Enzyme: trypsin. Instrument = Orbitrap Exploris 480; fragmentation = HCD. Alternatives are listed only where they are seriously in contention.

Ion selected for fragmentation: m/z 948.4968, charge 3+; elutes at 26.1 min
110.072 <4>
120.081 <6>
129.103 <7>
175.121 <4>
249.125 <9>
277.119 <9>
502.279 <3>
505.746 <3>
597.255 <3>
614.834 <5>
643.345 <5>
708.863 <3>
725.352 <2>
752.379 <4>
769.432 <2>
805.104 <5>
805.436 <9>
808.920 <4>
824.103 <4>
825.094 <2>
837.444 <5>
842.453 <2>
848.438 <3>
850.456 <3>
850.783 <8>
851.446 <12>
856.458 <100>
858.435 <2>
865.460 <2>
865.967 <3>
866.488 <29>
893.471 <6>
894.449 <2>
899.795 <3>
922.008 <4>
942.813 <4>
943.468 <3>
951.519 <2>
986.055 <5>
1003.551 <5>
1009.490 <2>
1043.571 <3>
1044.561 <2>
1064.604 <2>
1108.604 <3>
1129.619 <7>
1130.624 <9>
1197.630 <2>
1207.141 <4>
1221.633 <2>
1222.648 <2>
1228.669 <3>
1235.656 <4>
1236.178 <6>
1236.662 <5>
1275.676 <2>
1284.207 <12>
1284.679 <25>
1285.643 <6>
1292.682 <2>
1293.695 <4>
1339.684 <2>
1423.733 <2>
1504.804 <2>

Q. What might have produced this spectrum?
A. FEPGPTEDKLILSMGPQHPSTHGVLR
Confidence in the match: confident, 99%

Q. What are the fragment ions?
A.
175.121  y1
769.432  y7
866.488  y8
1003.551  y9
502.279  y9^2
1228.669  y11
614.834  y11^2
643.345  y12^2
708.863  y13^2
752.379  y14^2
808.920  y15^2
865.460  y16^2
922.008  y17^2
986.055  y18^2
1043.571  y19^2
1207.141  y22^2
1235.656  y23^2
824.103  y23^3
277.119  b2
856.458  y16-H2O^2
1275.676  y24-NH3^2
1339.684  y25-H2O^2
249.125  a2
942.813  parent-NH3^3
597.255  int(PGPTED)
110.072  H immonium
120.081  F immonium
865.967  y16^2+i